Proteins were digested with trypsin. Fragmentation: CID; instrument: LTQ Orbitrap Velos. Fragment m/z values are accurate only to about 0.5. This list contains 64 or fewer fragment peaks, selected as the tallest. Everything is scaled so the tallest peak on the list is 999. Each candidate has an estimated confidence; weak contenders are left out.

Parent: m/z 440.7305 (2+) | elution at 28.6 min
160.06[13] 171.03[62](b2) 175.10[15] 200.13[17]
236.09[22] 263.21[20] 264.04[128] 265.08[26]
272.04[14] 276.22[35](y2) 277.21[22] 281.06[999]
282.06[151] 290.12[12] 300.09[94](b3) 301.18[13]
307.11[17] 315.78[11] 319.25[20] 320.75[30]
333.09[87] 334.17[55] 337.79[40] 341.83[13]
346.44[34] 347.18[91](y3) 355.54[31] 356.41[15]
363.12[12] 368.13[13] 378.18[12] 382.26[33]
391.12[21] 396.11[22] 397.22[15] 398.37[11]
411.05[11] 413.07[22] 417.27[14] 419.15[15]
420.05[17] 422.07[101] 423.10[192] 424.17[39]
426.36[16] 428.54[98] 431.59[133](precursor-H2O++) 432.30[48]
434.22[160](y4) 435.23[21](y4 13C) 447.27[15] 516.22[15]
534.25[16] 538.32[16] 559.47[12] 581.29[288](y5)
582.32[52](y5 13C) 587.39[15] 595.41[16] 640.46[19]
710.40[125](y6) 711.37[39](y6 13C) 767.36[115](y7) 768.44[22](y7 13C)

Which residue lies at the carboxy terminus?
That is arginine (R).

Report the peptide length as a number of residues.
8 residues in total.

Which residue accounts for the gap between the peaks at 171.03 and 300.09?
Observed 129.06, residue mass 129.04, matched to glutamate (E).

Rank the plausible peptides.
LGEFSATR
Certainty: very high

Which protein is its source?
Small ribosomal subunit protein uS19 (rpsS, A0A7W7ZA24, Granulicella aggregans), residues 71 to 78 (not unique: other genes encoding it, 1).

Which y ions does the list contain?
y2, y3, y4, y5, y6 and y7.

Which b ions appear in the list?
b2 and b3.